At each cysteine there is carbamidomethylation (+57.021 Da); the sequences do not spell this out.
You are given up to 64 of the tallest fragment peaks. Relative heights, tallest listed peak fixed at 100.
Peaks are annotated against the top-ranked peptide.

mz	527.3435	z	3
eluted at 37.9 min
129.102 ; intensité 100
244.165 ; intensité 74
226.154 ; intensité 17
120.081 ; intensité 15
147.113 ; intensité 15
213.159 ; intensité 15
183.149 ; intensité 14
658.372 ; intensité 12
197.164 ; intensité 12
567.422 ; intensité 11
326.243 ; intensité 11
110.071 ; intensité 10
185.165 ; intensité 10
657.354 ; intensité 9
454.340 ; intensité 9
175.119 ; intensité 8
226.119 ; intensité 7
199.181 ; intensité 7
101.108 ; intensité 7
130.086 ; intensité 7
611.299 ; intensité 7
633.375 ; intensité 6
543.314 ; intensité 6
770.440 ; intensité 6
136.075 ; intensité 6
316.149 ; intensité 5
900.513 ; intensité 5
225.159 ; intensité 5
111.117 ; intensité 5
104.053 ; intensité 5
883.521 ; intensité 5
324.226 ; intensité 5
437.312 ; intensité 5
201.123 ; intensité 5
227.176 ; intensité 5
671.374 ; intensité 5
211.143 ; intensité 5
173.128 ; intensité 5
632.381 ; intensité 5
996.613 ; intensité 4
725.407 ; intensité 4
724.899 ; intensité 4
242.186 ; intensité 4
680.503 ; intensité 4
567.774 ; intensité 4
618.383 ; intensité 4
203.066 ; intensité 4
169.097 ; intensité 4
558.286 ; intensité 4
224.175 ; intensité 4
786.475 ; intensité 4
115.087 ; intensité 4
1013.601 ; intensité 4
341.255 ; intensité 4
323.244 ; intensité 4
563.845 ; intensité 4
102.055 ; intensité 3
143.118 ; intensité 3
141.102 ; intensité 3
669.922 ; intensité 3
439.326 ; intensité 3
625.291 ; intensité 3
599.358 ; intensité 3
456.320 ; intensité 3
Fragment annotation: 147.113: y1 +K, 244.165: y2 +P, 456.320: y4 +LV, 658.372: y6 +SD, 786.475: y7 +K, 900.513: y8 +N, 1013.601: y9 +L, 563.845: y10(2+) +I, 669.922: y12(2+) +VL, 242.186: b2 +KL, 341.255: b3 +V, 454.340: b4 +L, 567.422: b5 +I, 680.503: b6 +L, 129.102: y1-H2O, 130.086: y1-NH3, 226.154: y2-H2O, 224.175: b2-H2O, 225.159: b2-NH3, 323.244: b3-H2O, 324.226: b3-NH3, 437.312: b4-NH3, 101.108: a1, 316.149: int. SDL, 326.243: int. LVL, 439.326: int. LVLI
Matches:
1) KLVLILNKSDLVPK - 99%
Chemical formula: C74H134N18O19; Theoretical neutral mass: 1579.0073 Da; Bonds covered: 10 of 13; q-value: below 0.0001; Taxon: Homo sapiens; Precursor neutral mass: 1579.009 Da; Stretches of unproven order: K1-L2, S9-D10, L11-V12

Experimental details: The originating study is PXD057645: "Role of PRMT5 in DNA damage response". The biological material was derived from Homo sapiens. The peptides result from digestion with trypsin. Which instrument and fragmentation? Orbitrap Exploris 240 and HCD.